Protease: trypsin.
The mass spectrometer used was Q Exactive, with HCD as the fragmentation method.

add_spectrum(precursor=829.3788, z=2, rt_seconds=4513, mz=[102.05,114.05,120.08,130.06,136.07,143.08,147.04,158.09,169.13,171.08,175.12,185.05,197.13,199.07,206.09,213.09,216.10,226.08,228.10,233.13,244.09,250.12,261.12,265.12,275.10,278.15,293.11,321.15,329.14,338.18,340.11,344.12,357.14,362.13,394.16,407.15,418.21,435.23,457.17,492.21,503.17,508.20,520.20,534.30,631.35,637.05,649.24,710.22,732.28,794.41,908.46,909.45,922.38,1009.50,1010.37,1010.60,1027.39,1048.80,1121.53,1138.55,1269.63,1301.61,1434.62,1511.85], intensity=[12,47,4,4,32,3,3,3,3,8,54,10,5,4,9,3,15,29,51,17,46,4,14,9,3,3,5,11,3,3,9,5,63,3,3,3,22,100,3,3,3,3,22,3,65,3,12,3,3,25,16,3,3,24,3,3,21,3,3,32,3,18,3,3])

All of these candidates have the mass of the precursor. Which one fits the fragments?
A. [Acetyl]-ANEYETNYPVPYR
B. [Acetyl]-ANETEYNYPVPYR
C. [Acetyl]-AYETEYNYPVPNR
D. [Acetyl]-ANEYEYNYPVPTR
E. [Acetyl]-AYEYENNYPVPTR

Option A. Series b and y, matched ions: 16 for A, 12 for B, 2 for C, 9 for D and 2 for E.

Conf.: firm
Annotated peaks: {"102.05": "imm E", "114.05": "b1", "136.07": "imm Y", "158.09": "y1-NH3", "169.13": "int(PV-CO)", "175.12": "y1", "197.13": "int(PV)", "216.10": "int(TN)", "226.08": "int(NE-H2O)", "228.10": "b2", "233.13": "int(YP-CO)", "244.09": "int(NE)", "261.12": "int(YP)", "265.12": "int(EY-CO)", "275.10": "int(EY-H2O)", "293.11": "int(EY)", "321.15": "y2-NH3", "329.14": "a3", "338.18": "y2", "340.11": "b3-NH3", "357.14": "b3", "394.16": "int(YET)", "407.15": "int(NEY)", "418.21": "y3-NH3", "435.23": "y3", "492.21": "a4", "503.17": "b4-NH3", "508.20": "int(YETN)", "520.20": "b4", "534.30": "y4", "631.35": "y5", "649.24": "b5", "732.28": "b6-H2O", "794.41": "y6", "908.46": "y7", "1009.50": "y8", "1010.37": "b8-NH3", "1027.39": "b8", "1121.53": "y9-NH3", "1138.55": "y9", "1301.61": "y10"}